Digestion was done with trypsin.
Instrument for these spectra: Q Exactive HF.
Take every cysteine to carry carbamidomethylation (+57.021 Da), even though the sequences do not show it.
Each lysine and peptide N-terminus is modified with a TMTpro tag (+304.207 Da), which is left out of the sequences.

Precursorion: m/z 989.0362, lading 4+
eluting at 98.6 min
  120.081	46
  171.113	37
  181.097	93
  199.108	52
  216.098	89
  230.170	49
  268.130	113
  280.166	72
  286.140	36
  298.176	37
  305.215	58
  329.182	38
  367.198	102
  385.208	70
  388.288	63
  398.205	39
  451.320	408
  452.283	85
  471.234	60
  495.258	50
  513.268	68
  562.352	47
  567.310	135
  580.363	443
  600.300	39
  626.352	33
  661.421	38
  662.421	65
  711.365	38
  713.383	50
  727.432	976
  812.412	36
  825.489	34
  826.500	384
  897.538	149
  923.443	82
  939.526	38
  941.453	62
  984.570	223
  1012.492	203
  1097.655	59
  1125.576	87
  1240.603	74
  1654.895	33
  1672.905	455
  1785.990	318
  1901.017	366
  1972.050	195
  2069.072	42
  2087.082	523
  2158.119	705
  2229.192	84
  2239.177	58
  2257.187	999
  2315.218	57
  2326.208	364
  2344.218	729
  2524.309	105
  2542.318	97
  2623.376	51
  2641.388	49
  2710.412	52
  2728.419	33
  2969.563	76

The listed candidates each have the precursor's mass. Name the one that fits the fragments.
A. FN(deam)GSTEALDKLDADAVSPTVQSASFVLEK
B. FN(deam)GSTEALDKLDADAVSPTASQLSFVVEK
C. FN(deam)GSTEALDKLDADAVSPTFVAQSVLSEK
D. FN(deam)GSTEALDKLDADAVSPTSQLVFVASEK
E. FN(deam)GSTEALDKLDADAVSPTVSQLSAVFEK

E - FN(deam)GSTEALDKLDADAVSPTVSQLSAVFEK. Totals of matched b and y ions: 21 for A, 19 for B, 19 for C, 21 for D and 27 for E.

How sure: 0.99
Explained peaks: 451.320 -> y(1); 580.363 -> y(2); 727.432 -> y(3); 826.500 -> y(4); 897.538 -> y(5); 984.570 -> y(6); 1097.655 -> y(7); 452.283 -> b(1); 567.310 -> b(2); 711.365 -> b(4); 812.412 -> b(5); 941.453 -> b(6); 1012.492 -> b(7); 1125.576 -> b(8); 1240.603 -> b(9); 1672.905 -> b(10); 1785.990 -> b(11); 1901.017 -> b(12); 1972.050 -> b(13); 2087.082 -> b(14); 2158.119 -> b(15); 2257.187 -> b(16); 2344.218 -> b(17); 2542.318 -> b(19); 2641.388 -> b(20); 2728.419 -> b(21); 2969.563 -> b(23); 562.352 -> y(2)-H2O; 923.443 -> b(6)-H2O; 1654.895 -> b(10)-H2O; 2069.072 -> b(14)-H2O; 2239.177 -> b(16)-H2O; 2326.208 -> b(17)-H2O; 2524.309 -> b(19)-H2O; 2623.376 -> b(20)-H2O; 2710.412 -> b(21)-H2O; 2229.192 -> a(16); 171.113 -> internal-AV; 181.097 -> internal-PT-H2O; 199.108 -> internal-PT; 216.098 -> internal-SQ; 280.166 -> internal-PTV-H2O; 286.140 -> internal-DAV; 298.176 -> internal-PTV; 329.182 -> internal-SQL; 385.208 -> internal-VSPT; 513.268 -> internal-PTVSQ; 626.352 -> internal-PTVSQL; 661.421 -> internal-LDK; 120.081 -> F immonium; 305.215 -> whole tag